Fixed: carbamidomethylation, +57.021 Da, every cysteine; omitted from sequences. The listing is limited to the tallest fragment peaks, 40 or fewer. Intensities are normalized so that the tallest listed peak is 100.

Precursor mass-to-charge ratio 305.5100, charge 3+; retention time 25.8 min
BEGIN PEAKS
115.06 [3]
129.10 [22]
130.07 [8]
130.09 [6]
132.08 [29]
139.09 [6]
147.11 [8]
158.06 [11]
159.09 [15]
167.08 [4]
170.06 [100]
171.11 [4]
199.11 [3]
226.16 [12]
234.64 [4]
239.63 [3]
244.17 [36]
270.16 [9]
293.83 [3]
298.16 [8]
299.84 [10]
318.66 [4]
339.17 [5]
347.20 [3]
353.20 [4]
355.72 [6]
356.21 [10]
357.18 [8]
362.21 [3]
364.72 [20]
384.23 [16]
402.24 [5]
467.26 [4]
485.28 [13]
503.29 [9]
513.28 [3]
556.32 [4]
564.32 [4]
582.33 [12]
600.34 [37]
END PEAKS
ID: WKPTGTPK 0.99
PTMs: none
Theoretical neutral mass: 913.5022 Da
Bond coverage: 6 of 7
Protein's organism: Homo sapiens
Peak identities:
BEGIN PEAKS
115.06 [3] none
129.10 [22] y1-H2O
130.07 [8] none
130.09 [6] y1-NH3
132.08 [29] none
139.09 [6] none
147.11 [8] y1
158.06 [11] none
159.09 [15] imm W
167.08 [4] none
170.06 [100] none
171.11 [4] PT-CO internal
199.11 [3] PT internal
226.16 [12] y2-H2O
234.64 [4] none
239.63 [3] none
244.17 [36] y2
270.16 [9] none
293.83 [3] none
298.16 [8] b2-NH3
299.84 [10] parent-NH3+++
318.66 [4] none
339.17 [5] none
347.20 [3] none
353.20 [4] none
355.72 [6] y7-H2O++
356.21 [10] y7-NH3++
357.18 [8] PTGT internal
362.21 [3] none
364.72 [20] y7++
384.23 [16] y4-H2O
402.24 [5] y4
467.26 [4] none
485.28 [13] y5-H2O
503.29 [9] y5
513.28 [3] none
556.32 [4] none
564.32 [4] none
582.33 [12] y6-H2O
600.34 [37] y6
END PEAKS

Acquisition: This sample is of Homo sapiens origin. Fragment ions were generated by HCD.